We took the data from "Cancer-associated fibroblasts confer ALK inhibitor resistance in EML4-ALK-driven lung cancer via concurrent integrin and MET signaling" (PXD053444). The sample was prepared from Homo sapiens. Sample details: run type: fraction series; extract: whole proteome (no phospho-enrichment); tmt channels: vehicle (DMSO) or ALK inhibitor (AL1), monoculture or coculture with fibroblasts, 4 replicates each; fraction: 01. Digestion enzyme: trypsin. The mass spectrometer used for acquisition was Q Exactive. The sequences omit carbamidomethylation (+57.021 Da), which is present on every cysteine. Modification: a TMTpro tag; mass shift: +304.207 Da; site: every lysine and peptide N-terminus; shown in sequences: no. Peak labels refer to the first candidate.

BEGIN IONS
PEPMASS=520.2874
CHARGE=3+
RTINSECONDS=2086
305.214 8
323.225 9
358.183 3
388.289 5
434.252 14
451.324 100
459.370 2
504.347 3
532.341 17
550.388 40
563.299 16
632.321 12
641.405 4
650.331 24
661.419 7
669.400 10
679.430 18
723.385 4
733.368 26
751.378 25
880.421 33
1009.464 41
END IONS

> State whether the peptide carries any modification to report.
Negative.

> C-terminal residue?
Residue: lysine (K).

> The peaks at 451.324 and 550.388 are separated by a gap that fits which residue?
The observed gap, 99.064, agrees with the residue mass of valine (V), 99.068.

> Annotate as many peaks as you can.
y1 +K = 451.324, y2 +V = 550.388, y3 +E = 679.430, b1 +E = 434.252, b2 +E = 563.299, b3 +S = 650.331, b4 +T = 751.378, b5 +E = 880.421, b6 +E = 1009.464, y3-18 = 661.419, b3-18 = 632.321, b4-18 = 733.368, a4 = 723.385, tag ion = 305.214

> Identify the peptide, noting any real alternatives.
EESTEEVK
Probability: 99%

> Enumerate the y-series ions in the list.
y1, y2 and y3.

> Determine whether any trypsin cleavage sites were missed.
Zero.